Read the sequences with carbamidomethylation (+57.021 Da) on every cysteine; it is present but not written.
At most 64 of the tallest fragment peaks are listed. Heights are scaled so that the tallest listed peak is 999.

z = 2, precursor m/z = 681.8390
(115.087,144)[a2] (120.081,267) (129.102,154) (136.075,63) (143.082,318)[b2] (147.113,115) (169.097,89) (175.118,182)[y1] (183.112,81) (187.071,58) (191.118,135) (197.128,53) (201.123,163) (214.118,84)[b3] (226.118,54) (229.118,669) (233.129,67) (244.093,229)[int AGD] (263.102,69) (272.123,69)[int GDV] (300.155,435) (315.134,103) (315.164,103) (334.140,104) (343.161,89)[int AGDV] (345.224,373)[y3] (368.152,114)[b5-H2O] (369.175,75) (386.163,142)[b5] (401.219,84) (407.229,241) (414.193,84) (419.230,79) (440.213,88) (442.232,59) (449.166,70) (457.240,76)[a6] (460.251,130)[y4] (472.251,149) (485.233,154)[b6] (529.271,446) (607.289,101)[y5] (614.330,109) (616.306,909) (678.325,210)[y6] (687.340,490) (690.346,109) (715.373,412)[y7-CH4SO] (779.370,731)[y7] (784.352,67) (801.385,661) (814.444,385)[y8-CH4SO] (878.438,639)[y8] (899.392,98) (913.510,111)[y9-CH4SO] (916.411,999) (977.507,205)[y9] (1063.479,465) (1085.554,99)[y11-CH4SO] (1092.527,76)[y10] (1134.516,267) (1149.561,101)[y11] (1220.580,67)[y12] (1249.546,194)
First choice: AAAGDVVTAM[Oxidation]N[Deamidated]GIR
Match confidence: firm
Elemental formula: C55H95N17O21S | Calculated mass: 1361.6609 Da | Precursor error: +1.9 ppm | From protein: Dehydrogenase FUB6 (SMACR_08726, A0A8S8ZAX0) | Residues: 98-111 | Observed mass: 1361.663 Da | Residues whose order the peaks leave open: G12-I13

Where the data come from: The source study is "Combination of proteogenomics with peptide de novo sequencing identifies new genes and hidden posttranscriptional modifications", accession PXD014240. Organism: Sordaria macrospora. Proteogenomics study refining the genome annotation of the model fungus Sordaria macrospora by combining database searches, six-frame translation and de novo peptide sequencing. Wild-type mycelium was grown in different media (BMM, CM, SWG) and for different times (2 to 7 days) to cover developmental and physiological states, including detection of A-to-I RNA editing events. The sample: strain: R19027 (wild type); genotype: wild type; genome: PRJNA391581; material: mycelium; time: 7 days; medium: BMM liquid medium; method: trypsin digestion, pH 8. The digest was prepared with trypsin.